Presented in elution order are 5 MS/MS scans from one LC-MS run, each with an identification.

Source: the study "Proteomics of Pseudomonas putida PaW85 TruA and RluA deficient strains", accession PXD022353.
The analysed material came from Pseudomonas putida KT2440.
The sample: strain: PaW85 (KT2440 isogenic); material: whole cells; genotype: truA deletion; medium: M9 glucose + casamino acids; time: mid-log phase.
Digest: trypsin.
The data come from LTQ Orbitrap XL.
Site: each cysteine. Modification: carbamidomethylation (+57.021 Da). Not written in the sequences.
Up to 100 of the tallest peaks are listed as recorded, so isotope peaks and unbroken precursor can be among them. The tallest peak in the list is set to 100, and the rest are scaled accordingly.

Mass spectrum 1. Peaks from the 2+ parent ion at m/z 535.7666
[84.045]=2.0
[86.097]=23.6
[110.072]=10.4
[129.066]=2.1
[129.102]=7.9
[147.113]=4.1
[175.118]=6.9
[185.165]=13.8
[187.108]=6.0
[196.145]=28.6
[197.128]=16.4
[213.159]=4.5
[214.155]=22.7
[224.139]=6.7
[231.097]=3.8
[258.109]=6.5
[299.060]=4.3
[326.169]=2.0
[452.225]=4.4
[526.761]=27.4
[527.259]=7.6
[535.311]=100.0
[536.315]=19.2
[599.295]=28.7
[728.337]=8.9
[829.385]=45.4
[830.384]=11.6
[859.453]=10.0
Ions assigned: 84.05 imm(E-H2O), 86.10 imm(L/I), 175.12 y(1), 214.16 a(2), 224.14 b(2)-H2O, 231.10 TE internal, 326.17 b(3)-NH3, 452.23 y(3), 526.76 prec-H2O++, 527.26 prec-H2O++ 13C, 599.30 y(4), 728.34 y(5), 829.39 y(6), 830.38 y(6) 13C
Assignment: QITEFNYR (0.99)
PTMs: none; Elemental formula: C48H71N13O15; Theoretical neutral mass: 1069.5193 Da

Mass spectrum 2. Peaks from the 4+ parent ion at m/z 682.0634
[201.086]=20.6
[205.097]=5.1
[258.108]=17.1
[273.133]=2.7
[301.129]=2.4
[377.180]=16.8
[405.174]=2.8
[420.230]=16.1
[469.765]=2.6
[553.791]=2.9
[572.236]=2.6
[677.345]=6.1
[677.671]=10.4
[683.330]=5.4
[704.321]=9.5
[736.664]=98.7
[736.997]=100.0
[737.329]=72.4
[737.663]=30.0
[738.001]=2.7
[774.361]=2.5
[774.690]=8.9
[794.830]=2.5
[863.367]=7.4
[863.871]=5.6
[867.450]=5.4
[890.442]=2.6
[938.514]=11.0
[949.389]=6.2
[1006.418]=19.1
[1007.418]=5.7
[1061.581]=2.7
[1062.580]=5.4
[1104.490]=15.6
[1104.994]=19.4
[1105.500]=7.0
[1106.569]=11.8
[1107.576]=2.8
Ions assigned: 201.09 b(2), 205.10 GF internal, 258.11 b(3), 377.18 a(4), 405.17 b(4), 572.24 y(10)++, 704.32 y(21)+++, 736.66 y(22)+++, 737.00 y(22)+++ 13C, 737.33 y(22)+++ 13C2, 737.66 y(22)+++ 13C3, 774.36 y(23)+++, 794.83 y(15)++, 863.37 y(16)++, 863.87 y(16)++ 13C, 949.39 y(8), 1006.42 y(9), 1007.42 y(9) 13C, 1104.49 y(22)++, 1104.99 y(22)++ 13C, 1105.50 y(22)++ 13C2
Assignment: AEGFLPGGASLHGVMSAHGPDAETCEK (0.90)
PTMs: only the fixed ones; Elemental formula: C115H177N33O40S2; Theoretical neutral mass: 2724.2272 Da

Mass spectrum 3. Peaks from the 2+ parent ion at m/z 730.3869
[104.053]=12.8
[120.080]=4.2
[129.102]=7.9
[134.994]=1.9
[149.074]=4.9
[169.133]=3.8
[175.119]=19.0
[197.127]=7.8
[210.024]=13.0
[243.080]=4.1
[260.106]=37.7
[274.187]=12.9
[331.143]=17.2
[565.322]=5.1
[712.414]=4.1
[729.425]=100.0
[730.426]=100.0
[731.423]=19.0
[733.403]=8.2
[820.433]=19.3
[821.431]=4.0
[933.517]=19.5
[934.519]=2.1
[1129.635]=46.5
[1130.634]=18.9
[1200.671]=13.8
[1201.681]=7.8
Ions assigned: 104.05 imm(M), 169.13 PV-CO internal, 175.12 y(1), 197.13 PV internal, 243.08 b(2)-NH3, 260.11 b(2), 331.14 b(3), 565.32 y(10)++, 733.40 y(6), 820.43 y(7), 821.43 y(7) 13C, 933.52 y(8), 934.52 y(8) 13C, 1129.64 y(10), 1130.63 y(10) 13C, 1200.67 y(11), 1201.68 y(11) 13C
Assignment: MQAPVLSGPQYLR (0.99)
PTMs: none; Elemental formula: C65H106N18O18S; Theoretical neutral mass: 1458.7653 Da

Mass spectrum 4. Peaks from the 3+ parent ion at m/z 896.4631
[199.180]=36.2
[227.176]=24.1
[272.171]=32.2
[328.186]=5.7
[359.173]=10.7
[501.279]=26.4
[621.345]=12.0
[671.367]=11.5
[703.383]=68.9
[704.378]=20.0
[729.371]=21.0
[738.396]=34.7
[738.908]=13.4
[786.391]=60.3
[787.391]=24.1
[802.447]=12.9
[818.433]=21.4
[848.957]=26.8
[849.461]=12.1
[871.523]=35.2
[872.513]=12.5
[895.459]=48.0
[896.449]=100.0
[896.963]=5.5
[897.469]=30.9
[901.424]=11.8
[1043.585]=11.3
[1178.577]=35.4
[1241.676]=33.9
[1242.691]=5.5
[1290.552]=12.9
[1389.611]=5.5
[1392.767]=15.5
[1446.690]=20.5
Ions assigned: 621.35 y(12)++, 671.37 b(5), 703.38 y(6), 802.45 y(7), 818.43 b(6), 1043.59 y(10), 1178.58 b(9), 1241.68 y(12), 1446.69 b(12)
Assignment: RCQILFLCSPGNPTGALVPMNTLK (0.90)
PTMs: only the fixed ones; Elemental formula: C117H195N33O33S3; Theoretical neutral mass: 2686.3757 Da

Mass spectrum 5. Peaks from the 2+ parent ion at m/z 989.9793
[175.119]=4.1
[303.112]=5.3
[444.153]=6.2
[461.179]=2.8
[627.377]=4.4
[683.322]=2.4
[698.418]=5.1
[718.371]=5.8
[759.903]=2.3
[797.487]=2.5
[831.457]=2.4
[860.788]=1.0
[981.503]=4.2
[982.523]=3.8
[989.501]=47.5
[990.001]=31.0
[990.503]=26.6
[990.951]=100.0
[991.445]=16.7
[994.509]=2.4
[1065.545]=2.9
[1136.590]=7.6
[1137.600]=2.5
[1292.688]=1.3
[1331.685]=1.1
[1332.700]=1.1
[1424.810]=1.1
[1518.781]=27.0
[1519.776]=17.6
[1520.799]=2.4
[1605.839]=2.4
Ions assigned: 303.11 b(3), 444.15 b(5)-NH3, 461.18 b(5), 718.37 y(7), 759.90 y(15)++, 831.46 y(8), 994.51 y(9), 1065.55 y(10), 1136.59 y(11), 1137.60 y(11) 13C, 1292.69 y(13), 1518.78 y(15), 1519.78 y(15) 13C, 1605.84 y(16)
Assignment: GMNASPEGVAAYLSENAGKL (0.90)
PTMs: none; Elemental formula: C84H135N23O30S; Theoretical neutral mass: 1977.9466 Da